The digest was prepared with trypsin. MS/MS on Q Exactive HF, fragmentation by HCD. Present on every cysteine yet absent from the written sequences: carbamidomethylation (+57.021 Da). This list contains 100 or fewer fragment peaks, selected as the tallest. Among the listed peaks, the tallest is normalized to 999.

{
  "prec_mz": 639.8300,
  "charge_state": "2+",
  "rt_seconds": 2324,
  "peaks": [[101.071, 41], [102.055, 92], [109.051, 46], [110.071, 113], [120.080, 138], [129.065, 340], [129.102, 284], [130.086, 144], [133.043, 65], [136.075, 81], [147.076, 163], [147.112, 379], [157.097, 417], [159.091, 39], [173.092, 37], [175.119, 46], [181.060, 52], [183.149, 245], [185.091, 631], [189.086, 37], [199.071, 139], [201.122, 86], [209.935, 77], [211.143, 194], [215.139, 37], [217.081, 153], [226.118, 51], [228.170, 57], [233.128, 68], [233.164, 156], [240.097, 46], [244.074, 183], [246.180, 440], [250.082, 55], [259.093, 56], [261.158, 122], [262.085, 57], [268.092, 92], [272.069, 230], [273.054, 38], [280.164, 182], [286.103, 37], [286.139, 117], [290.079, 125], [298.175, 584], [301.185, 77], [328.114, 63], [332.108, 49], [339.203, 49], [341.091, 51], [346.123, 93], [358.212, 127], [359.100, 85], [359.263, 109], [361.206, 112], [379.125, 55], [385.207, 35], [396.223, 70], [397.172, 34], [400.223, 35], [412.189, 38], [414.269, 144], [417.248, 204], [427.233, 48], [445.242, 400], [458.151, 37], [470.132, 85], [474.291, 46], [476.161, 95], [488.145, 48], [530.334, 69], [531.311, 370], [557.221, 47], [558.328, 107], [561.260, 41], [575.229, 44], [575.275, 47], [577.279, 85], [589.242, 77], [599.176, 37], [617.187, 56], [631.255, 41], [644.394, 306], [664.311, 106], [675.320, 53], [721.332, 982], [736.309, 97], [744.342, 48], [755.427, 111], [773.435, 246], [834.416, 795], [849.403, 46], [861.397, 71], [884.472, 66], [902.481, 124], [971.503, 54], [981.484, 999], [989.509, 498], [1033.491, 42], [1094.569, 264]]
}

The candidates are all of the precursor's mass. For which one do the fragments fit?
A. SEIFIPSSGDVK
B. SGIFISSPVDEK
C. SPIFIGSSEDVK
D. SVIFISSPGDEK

Answer: C (SPIFIGSSEDVK). The matched b and y ions number 5 for A, 1 for B, 13 for C and 1 for D.

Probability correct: 0.99
Matched peaks:
981.484: y9
721.332: y7
834.416: y8
185.091: b2
298.175: b3
246.180: y2
157.097: a2
445.242: b4
147.112: y1
129.102: y1-H2O
1094.569: y10
183.149: internal-PI-CO
417.248: a4
211.143: internal-PI
280.164: b3-H2O
233.164: internal-IF-CO
217.081: internal-SE
130.086: y1-NH3
199.071: internal-SE-H2O
120.080: immonium F
358.212: internal-PIF
261.158: internal-IF
361.206: y3
558.328: b5
664.311: y6
102.055: immonium E
577.279: y5
530.334: a5
228.170: y2-H2O
332.108: internal-SED
427.233: b4-H2O
189.086: internal-SE-CO